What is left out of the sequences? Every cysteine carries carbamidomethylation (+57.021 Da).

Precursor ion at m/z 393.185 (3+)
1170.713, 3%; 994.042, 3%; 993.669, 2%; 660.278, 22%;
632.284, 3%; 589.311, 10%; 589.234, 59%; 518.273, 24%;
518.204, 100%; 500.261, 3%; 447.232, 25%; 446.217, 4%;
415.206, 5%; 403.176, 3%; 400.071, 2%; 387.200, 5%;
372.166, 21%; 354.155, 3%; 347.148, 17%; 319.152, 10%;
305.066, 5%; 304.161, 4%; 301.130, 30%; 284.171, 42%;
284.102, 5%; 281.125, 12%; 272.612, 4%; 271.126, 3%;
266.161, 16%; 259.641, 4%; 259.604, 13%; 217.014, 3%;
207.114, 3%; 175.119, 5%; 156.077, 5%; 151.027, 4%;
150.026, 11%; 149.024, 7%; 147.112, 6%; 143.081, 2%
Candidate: MRDDAAAYHK
Confidence in the match: very high, 99%
Modified residues: none
Molecular formula: C49H76N16O16S
Theoretical neutral mass: 1176.5346 Da
Bond coverage: 7 of 9
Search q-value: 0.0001
Protein: Small ribosomal subunit protein eS6 (rps-6, Q9NEN6)
Residues: 202-211
Organism: Caenorhabditis elegans
Measured neutral mass: 1176.533 Da
Ion assignments:
1170.713, 3% [?]; 994.042, 3% [?]; 993.669, 2% [?]; 660.278, 22% [b6];
632.284, 3% [a6]; 589.311, 10% [y5]; 589.234, 59% [b5]; 518.273, 24% [y4];
518.204, 100% [b4]; 500.261, 3% [y4-H2O]; 447.232, 25% [y3]; 446.217, 4% [?];
415.206, 5% [?]; 403.176, 3% [b3]; 400.071, 2% [?]; 387.200, 5% [?];
372.166, 21% [internal AYH]; 354.155, 3% [?]; 347.148, 17% [?]; 319.152, 10% [?];
305.066, 5% [?]; 304.161, 4% [?]; 301.130, 30% [internal YH]; 284.171, 42% [y2];
284.102, 5% [?]; 281.125, 12% [?]; 272.612, 4% [?]; 271.126, 3% [b2-NH3];
266.161, 16% [y2-H2O]; 259.641, 4% [y4 2+]; 259.604, 13% [b4 2+]; 217.014, 3% [?];
207.114, 3% [?]; 175.119, 5% [?]; 156.077, 5% [?]; 151.027, 4% [?];
150.026, 11% [?]; 149.024, 7% [?]; 147.112, 6% [y1]; 143.081, 2% [internal AA]

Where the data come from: Species: Caenorhabditis elegans. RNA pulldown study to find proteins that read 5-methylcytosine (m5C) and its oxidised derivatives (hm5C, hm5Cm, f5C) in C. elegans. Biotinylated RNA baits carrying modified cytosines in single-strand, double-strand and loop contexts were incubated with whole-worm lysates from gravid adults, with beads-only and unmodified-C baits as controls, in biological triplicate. Protease used: trypsin. Source instrument: Q Exactive. Where isotope peaks gave a fragment's charge, it was converted to its singly charged m/z.